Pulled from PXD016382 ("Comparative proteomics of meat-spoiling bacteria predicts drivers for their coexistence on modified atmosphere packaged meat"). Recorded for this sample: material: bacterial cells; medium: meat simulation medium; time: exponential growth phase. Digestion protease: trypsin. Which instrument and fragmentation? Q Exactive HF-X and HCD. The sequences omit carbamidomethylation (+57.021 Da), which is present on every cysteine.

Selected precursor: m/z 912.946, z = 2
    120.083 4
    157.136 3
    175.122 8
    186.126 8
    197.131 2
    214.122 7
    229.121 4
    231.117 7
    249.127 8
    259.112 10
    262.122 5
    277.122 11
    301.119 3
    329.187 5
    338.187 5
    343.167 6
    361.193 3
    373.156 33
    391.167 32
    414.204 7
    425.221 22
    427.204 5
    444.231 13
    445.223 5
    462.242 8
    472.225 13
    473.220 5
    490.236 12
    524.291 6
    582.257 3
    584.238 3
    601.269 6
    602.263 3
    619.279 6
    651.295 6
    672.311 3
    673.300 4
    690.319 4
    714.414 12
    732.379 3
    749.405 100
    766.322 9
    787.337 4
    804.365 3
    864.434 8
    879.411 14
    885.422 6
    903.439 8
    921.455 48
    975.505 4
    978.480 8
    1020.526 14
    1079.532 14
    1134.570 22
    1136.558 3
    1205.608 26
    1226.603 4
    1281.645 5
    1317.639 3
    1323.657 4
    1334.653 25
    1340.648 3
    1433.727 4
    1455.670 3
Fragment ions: immonium F = 120.083, y(1) = 175.122, int(NV-CO) = 186.126, int(NV) = 214.122, int(VE) = 229.121, a(2) = 249.127, b(2)-H2O = 259.112, int(FN) = 262.122, b(2) = 277.122, y(2) = 338.187, int(NVE) = 343.167, int(FNV) = 361.193, b(3)-H2O = 373.156, b(3) = 391.167, int(NVEA) = 414.204, y(3) = 425.221, a(4) = 462.242, b(4)-H2O = 472.225, b(4) = 490.236, y(4) = 524.291, b(5)-H2O = 601.269, b(5) = 619.279, b(6)-H2O = 672.311, b(6) = 690.319, y(6)-NH3 = 732.379, y(6) = 749.405, b(7)-NH3 = 787.337, b(7) = 804.365, y(7) = 864.434, b(8)-H2O = 885.422, b(8) = 903.439, y(8) = 921.455, y(9) = 1020.526, y(10) = 1134.570, y(11) = 1205.608, y(12) = 1334.653, y(13) = 1433.727
Top hit: EFNVEANVGDPQVSYR isolated at M+1
Conf.: 0.90
Modified residues: none; Chemical formula: C79H118N22O28; Calculated monoisotopic mass: 1822.8486 Da; Precursor neutral mass: 1823.877 Da (M+1 peak)